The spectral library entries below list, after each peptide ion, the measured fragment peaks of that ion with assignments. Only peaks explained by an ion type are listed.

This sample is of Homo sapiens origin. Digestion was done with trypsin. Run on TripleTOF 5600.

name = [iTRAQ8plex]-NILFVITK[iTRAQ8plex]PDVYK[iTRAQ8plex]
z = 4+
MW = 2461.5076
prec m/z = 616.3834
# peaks
(136.078, 12%) [imm. Y]
(305.209, 30%) [whole tag]
(312.153, 12%) [int. PDV]
(419.254, 78%) [b1+]
(451.314, 100%) [y1+]
(504.337, 10%) [a2+]
(532.339, 69%) [b2+]
(614.371, 11%) [y2+]
(713.439, 9%) [y3+]
(792.488, 38%) [b4+]
(891.568, 11%) [b5+]
(925.534, 28%) [y5+]
Reliability: 99%

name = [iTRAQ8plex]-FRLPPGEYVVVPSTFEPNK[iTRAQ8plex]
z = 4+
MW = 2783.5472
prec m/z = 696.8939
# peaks
(136.077, 37%) [imm. Y]
(305.210, 21%) [whole tag]
(451.314, 69%) [y1+]
(551.312, 20%) [b7++]
(565.362, 30%) [y2+]
(632.852, 29%) [b8++]
(662.413, 100%) [y3+]
(773.458, 9%) [y4-H2O+]
(781.460, 21%) [b11++]
(791.449, 9%) [y4+]
(1363.766, 58%) [b9+]
(1462.834, 29%) [b10+]
(1533.909, 8%) [a11+]
(1561.899, 11%) [b11+]
Reliability: 99%

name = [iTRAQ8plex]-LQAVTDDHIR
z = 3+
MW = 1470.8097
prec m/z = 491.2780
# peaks
(101.072, 10%) [imm. Q]
(110.072, 27%) [imm. H]
(158.090, 6%) [y1-NH3+]
(175.118, 32%) [y1+]
(201.123, 3%) [int. VT]
(223.153, 9%) [int. HI-CO]
(251.151, 9%) [int. HI]
(288.208, 9%) [y2+]
(305.211, 29%) [whole tag]
(368.121, 5%) [int. DDH]
(390.300, 12%) [a1+]
(408.230, 4%) [y3-NH3+]
(418.293, 100%) [b1+]
(425.260, 55%) [y3+]
(485.273, 3%) [p-H2O+++]
(518.354, 5%) [a2+]
(540.287, 32%) [y4+]
(546.350, 83%) [b2+]
(589.397, 5%) [a3+]
(600.370, 5%) [b3-NH3+]
(617.392, 48%) [b3+]
(655.315, 19%) [y5+]
(738.360, 3%) [y6-H2O+]
(756.364, 52%) [y6+]
(855.432, 14%) [y7+]
(926.458, 13%) [y8+]
Reliability: 99%